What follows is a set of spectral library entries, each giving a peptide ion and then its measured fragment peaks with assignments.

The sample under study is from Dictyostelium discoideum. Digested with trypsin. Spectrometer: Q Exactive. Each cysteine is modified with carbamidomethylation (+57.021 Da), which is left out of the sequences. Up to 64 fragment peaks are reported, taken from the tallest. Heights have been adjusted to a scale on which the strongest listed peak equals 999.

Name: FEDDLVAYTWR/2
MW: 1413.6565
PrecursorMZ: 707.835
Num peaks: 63
102.055 60 immonium E
102.064 21
115.074 18
120.081 964 immonium F
136.075 25 immonium Y
138.055 33
158.091 25 y1-NH3
159.092 48 immonium W
159.370 22
168.046 23
175.119 137 y1
186.075 28
186.091 114
201.123 32 internal DL-CO
209.920 105
209.946 226
229.117 71 internal DL
231.611 21
249.094 34
249.123 654 a2
277.118 372 b2
288.132 29 internal TW
317.185 39
328.186 33 internal DLV
342.091 71 internal EDD-H2O
344.142 90 internal DDL
344.179 44
360.103 117 internal EDD
361.196 95 y2
392.144 140 b3
408.486 22
409.169 28
427.183 47
443.210 47 internal DDLV
445.210 49
455.175 33
462.176 29
462.242 141 y3
473.190 48 internal EDDL
489.155 62 b4-H2O
491.211 34
507.172 212 b4
514.250 29
556.731 100
561.215 31
574.245 45
575.239 62
592.262 125 a5
602.239 29 b5-H2O
608.285 30 y4-NH3
620.256 45 b5
625.308 346 y4
679.323 30 y5-NH3
696.345 999 y5
739.285 21
795.414 765 y6
843.380 24
908.493 257 y7
1023.520 230 y8
1112.448 27
1120.549 25 y9-H2O
1138.550 671 y9
1267.590 101 y10
Probability correct: 0.99

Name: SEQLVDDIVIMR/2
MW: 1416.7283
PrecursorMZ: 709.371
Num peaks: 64
101.071 487 immonium Q
126.055 22
129.066 35
154.050 42
171.076 54
175.119 140 y1
185.164 45 internal LV-CO
189.087 243 a2
196.144 38
197.128 55
199.071 26 b2-H2O
209.929 55
209.954 200
213.160 34 internal LV
214.155 97 internal QL-CO
215.103 28 internal VD
217.082 367 b2
224.139 62
234.109 49
242.149 92 internal QL
258.109 67 internal EQ
289.131 26 y2-NH3
303.628 37
306.159 172 y2
327.130 59 b3-H2O
328.190 22
330.127 23 internal VDD
341.216 23 internal QLV
344.145 33 internal DDI
345.091 28
345.140 565 b3
353.183 31
399.188 49
402.216 23 y3-NH3
413.202 39
419.243 180 y3
423.184 24
430.229 50 a4
440.215 33 b4-H2O
441.202 28 b4-NH3
443.216 78 internal LVDD
444.210 30
458.224 263 b4
512.267 32
518.311 186 y4
529.301 31 a5
538.259 21
539.280 33 b5-H2O
554.247 35
556.299 35
557.293 47 b5
592.329 205 y10-H2O^2+
609.296 64
631.285 23
631.395 364 y5
722.376 19
746.422 326 y6
843.441 28 y7-H2O
861.449 989 y7
863.439 28
960.517 999 y8
1073.600 508 y9
1184.651 84
1201.672 93
Probability correct: 0.99